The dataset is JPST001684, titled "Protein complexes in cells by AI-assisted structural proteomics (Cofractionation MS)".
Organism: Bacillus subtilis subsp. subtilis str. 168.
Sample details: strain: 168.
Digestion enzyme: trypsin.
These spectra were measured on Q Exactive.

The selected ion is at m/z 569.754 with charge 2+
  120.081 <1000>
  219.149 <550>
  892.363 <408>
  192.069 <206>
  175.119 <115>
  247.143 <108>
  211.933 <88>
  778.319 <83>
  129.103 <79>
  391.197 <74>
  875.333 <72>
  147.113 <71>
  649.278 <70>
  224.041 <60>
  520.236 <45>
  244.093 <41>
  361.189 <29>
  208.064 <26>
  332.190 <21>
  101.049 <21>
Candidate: FVNEEESER, probability 99%
Modifications: none | Formula: C47H71N13O20 | Matched intensity: 82% | Backbone bonds with an ion: 6 of 8 | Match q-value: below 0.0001 | Source protein: Arginine--tRNA ligase (argS, P46906) | Position in protein: 222-230 | Protein's organism: Bacillus subtilis | Order not shown by the fragments: F1-V2, S7-E8
Fragment ions:
  120.081 <1000> imm. F
  219.149 <550> a2
  892.363 <408> y7
  192.069 <206> ?
  175.119 <115> y1
  247.143 <108> b2
  211.933 <88> ?
  778.319 <83> y6
  129.103 <79> ?
  391.197 <74> y3
  875.333 <72> y7-NH3
  147.113 <71> ?
  649.278 <70> y5
  224.041 <60> ?
  520.236 <45> y4
  244.093 <41> int(NE)
  361.189 <29> b3
  208.064 <26> ?
  332.190 <21> ?
  101.049 <21> ?